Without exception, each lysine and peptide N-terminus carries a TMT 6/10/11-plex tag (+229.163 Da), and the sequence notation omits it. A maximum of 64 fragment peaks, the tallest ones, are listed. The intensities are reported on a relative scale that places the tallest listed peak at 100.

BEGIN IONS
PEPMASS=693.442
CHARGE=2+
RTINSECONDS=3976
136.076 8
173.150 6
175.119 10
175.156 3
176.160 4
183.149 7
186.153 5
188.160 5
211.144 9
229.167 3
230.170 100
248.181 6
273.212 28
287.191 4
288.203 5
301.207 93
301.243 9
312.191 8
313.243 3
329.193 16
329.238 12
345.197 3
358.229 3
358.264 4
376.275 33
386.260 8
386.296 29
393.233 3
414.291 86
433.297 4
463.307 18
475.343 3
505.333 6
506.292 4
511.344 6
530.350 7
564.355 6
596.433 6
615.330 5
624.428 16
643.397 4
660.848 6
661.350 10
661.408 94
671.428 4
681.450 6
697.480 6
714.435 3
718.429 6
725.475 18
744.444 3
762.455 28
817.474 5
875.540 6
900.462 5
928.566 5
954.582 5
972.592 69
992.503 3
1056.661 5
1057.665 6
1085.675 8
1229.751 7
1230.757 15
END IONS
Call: ALPLTPTSK (almost certain)
PTMs: only the fixed ones; Source protein: NINAD (ninaD, Q8I7X2); Protein's organism: Drosophila melanogaster; Neutral mass: 1384.869 Da
Labelled peaks:
  376.275 y_1
  463.307 y_2
  564.355 y_3
  661.408 y_4
  762.455 y_5
  875.540 y_6
  972.592 y_7
  1085.675 y_8
  301.207 b_1
  414.291 b_2
  511.344 b_3
  624.428 b_4
  725.475 b_5
  358.264 y_1-H2O
  643.397 y_4-H2O
  744.444 y_5-H2O
  954.582 y_7-H2O
  273.212 a_1
  386.296 a_2
  596.433 a_4
  697.480 a_5
  183.149 LP-CO internal
  211.144 LP internal
  312.191 PLT internal
  230.170 cleaved tag

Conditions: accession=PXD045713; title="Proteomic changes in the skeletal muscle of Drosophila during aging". The sample was prepared from Drosophila melanogaster. Experimental condition: run type: fraction series; strain: w1118; material: thorax (skeletal muscle), male; mixed conditions: age 1 week and 8 weeks; fraction: 7. Enzyme used for proteolysis: trypsin. MS/MS on Orbitrap Fusion, fragmentation by HCD.